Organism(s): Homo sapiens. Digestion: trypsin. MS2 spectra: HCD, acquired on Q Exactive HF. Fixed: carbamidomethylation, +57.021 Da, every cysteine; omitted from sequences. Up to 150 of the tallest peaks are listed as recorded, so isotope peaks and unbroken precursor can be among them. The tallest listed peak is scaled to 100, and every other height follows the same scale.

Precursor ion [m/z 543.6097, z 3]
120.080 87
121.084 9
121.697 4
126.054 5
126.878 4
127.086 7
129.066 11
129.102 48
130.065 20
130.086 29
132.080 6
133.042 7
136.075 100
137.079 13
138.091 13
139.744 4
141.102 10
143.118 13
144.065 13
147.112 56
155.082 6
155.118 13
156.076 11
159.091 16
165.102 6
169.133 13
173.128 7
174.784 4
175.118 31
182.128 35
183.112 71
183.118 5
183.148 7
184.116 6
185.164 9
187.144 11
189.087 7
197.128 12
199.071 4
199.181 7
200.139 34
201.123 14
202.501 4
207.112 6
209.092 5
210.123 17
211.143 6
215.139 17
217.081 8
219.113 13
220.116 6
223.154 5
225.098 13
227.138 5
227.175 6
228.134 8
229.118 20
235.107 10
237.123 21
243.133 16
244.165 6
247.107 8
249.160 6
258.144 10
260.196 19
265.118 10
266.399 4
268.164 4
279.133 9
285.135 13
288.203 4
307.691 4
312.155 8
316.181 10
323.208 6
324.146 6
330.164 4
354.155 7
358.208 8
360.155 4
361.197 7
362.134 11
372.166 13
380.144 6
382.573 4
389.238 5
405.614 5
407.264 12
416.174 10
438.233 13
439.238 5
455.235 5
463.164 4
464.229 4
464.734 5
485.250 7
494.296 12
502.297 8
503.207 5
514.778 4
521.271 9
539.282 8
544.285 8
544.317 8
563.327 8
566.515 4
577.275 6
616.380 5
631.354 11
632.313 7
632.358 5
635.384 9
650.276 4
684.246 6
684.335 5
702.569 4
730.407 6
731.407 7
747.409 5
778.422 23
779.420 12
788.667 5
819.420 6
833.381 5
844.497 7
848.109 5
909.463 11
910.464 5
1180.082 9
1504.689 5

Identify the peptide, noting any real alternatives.
#1 QVLDTYMFHSFLK (prob. 0.99)

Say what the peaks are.
| m/z | ion |
|---|---|
| 120.080 | immonium F |
| 121.084 | immonium F iso1 |
| 129.102 | y1-H2O |
| 130.086 | y1-NH3 |
| 136.075 | immonium Y |
| 137.079 | immonium Y iso1 |
| 147.112 | y1 |
| 200.139 | a2 |
| 210.123 | b2-H2O |
| 228.134 | b2 |
| 260.196 | y2 |
| 312.155 | internal LDT-H2O |
| 316.181 | y5++ |
| 323.208 | b3-H2O |
| 330.164 | internal LDT |
| 354.155 | internal FHS-H2O |
| 362.134 | internal DTY-H2O |
| 372.166 | internal FHS |
| 380.144 | internal DTY |
| 407.264 | y3 |
| 416.174 | internal MFH |
| 438.233 | b4-H2O |
| 439.238 | b4-H2O iso1 |
| 455.235 | y7++ |
| 485.250 | internal HSFL |
| 494.296 | y4 |
| 503.207 | internal MFHS |
| 539.282 | b5-H2O |
| 631.354 | y5 |
| 632.358 | y5 iso1 |
| 778.422 | y6 |
| 779.420 | y6 iso1 |
| 833.381 | b7-H2O |
| 909.463 | y7 |
| 910.464 | y7 iso1 |

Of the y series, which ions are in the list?
y1, y2, y3, y4, y5, y6 and y7.